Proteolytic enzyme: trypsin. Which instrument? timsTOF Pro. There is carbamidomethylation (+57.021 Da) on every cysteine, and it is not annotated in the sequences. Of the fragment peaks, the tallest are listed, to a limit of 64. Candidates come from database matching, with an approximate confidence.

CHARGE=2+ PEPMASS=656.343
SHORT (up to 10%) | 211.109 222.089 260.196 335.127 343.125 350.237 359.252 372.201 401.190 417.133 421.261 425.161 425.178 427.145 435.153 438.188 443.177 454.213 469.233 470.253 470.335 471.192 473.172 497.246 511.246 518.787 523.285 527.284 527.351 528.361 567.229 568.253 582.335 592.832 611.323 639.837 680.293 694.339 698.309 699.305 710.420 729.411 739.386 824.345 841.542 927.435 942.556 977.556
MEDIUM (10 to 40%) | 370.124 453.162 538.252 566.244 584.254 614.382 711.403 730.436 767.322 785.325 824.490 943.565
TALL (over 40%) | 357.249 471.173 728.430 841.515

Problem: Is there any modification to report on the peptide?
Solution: Yes, this peptide has cyclisation to pyroglutamate on the N-terminus.

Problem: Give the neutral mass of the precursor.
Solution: 1310.671 Da; that is (m/z − 1.00728) times 2.

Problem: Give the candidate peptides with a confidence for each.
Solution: [-17.0265]-QEETLNSGIPIK
Confidence: 0.99
Other candidates: none close

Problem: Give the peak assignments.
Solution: y2 260.196 | y3 357.249 | y4 470.335 | y5 527.351 | y6 614.382 | y7 728.430 | y8 841.515 | y8^2+ 421.261 | y9 942.556 | b3 370.124 | b4 471.173 | b5 584.254 | b6 698.309 | b7 785.325 | y7-H2O 710.420 | y7-NH3 711.403 | y8-NH3 824.490 | b4-H2O 453.162 | b5-H2O 566.244 | b5-NH3 567.229 | b6-H2O 680.293 | b7-H2O 767.322 | b8-H2O 824.345 | a4 443.177

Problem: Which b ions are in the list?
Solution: b3, b4, b5, b6 and b7.